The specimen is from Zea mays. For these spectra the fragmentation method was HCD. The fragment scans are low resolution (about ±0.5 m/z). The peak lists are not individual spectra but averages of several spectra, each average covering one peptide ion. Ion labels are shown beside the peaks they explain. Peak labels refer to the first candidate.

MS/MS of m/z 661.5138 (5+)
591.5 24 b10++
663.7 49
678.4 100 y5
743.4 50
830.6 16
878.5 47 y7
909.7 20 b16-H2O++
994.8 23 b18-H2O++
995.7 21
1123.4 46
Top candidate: QESDRHTDVLDSITTHLGIGSYAEWSEEK, about even